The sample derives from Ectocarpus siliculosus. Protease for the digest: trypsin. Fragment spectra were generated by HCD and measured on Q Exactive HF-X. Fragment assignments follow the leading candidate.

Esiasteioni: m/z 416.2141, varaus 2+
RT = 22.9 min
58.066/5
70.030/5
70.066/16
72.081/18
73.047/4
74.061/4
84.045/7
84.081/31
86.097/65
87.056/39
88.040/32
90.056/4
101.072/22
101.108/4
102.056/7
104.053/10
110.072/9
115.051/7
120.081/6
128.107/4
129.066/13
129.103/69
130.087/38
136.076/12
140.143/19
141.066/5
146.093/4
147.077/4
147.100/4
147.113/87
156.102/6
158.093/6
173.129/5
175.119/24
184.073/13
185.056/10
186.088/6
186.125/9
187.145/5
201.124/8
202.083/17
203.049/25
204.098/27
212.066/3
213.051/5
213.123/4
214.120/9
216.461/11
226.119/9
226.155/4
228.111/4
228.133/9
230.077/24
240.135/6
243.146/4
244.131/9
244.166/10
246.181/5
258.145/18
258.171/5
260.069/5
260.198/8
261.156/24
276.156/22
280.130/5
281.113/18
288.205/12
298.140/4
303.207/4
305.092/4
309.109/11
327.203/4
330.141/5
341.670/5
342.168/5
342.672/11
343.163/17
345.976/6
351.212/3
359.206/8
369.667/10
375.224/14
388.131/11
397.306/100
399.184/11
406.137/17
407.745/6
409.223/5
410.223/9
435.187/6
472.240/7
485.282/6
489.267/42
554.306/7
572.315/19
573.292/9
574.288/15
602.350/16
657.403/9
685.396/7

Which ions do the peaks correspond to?
147.113 [y1+ +K], 276.156 [y2+ +E], 375.224 [y3+ +V], 489.267 [y4+ +N], 602.350 [y5+ +I], 230.077 [b2+ +ND], 343.163 [b3+ +I], 129.103 [y1-H2O+], 130.087 [y1-NH3+], 258.145 [y2-H2O+], 472.240 [y4-NH3+], 212.066 [b2-H2O+], 213.051 [b2-NH3+], 87.056 [a1+], 202.083 [a2+], 327.203 [internal INV], 72.081 [immonium V], 84.045 [immonium E-H2O], 84.081 [immonium K-NH3], 86.097 [immonium L/I], 88.040 [immonium D], 101.108 [immonium K], 102.056 [immonium E]

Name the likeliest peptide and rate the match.
NDINVEK
How sure: firm, 99%

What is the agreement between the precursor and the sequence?
Calculated m/z 416.2140 implies an error of +0.3 ppm.